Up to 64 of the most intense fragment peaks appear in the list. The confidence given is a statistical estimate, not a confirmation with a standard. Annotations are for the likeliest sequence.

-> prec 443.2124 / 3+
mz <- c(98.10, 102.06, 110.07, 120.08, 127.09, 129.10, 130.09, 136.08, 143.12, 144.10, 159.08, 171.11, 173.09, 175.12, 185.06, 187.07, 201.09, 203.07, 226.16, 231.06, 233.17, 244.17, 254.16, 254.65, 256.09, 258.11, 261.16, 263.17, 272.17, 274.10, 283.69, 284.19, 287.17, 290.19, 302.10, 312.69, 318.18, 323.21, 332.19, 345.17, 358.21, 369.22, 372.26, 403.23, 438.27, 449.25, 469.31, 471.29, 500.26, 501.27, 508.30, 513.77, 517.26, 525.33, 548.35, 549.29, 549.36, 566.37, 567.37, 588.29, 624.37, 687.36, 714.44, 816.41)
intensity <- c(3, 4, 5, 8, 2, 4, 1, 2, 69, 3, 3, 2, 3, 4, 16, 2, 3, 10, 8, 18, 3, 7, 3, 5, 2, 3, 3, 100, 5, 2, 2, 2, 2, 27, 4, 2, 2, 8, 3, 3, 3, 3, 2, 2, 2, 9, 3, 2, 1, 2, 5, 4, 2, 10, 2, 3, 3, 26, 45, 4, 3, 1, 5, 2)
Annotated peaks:
| m/z | ion |
|---|---|
| 175.12 | y(1) |
| 272.17 | y(2) |
| 525.33 | y(4) |
| 263.17 | y(4)^2 |
| 449.25 | y(8)^2 |
| 513.77 | y(9)^2 |
| 549.29 | y(10)^2 |
| 231.06 | b(2) |
| 302.10 | b(3) |
| 254.16 | y(2)-H2O |
| 508.30 | y(4)-NH3 |
| 254.65 | y(4)-NH3^2 |
| 203.07 | a(2) |
| 274.10 | a(3) |
| 258.11 | int(AEG) |
| 102.06 | Imm-E |
Shortlist:
  DDAEGLSDPRPR - high
Elemental formula: C53H86N18O22; Calculated monoisotopic mass: 1326.6164 Da; Precursor error: -0.8 ppm; Bonds covered: 6 of 11; Order not shown by the fragments: G5-D8, P9-R10

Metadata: Digestion: trypsin. Setup: Q Exactive, HCD.